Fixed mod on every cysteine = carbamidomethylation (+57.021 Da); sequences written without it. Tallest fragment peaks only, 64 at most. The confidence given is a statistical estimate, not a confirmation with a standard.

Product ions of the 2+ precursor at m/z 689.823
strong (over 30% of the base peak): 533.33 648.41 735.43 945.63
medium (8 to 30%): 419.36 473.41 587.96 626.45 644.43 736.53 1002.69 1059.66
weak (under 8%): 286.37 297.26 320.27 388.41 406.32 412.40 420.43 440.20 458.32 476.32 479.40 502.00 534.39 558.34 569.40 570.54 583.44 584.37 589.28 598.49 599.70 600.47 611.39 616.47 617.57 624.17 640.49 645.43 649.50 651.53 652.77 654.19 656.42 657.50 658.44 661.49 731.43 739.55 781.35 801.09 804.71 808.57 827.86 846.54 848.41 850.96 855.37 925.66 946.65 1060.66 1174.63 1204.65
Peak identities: {"320.27": "b3", "406.32": "a5", "419.36": "y3", "420.43": "y3 13C", "473.41": "y8(2+)", "533.33": "y4", "534.39": "y4 13C", "587.96": "y11(2+)", "616.47": "a7", "626.45": "b7-H2O", "644.43": "b7", "645.43": "b7 13C", "648.41": "y5", "649.50": "y5 13C", "731.43": "b8", "735.43": "y6", "736.53": "y6 13C", "846.54": "b9", "945.63": "y8", "946.65": "y8 13C", "1002.69": "y9", "1059.66": "y10", "1060.66": "y10 13C", "1174.63": "y11", "1204.65": "b12"}
Ranking: {"GFN(deam)GGPISDNPFR": "confident"}
Backbone bonds with an ion: 9 of 12; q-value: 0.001; Precursor neutral mass: 1377.631 Da; Order not shown by the fragments: G1-F2, P6-I7, P11-F12

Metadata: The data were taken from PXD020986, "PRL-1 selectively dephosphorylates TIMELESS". Organism of origin: Drosophila melanogaster. Conditions of this sample: strain: S2; material: cells, immunoprecipitated gel band. Protease for the digest: trypsin. The spectra come from LTQ Orbitrap Elite, and fragmentation was by CID. MS2 resolution: low (0.5 m/z tolerance).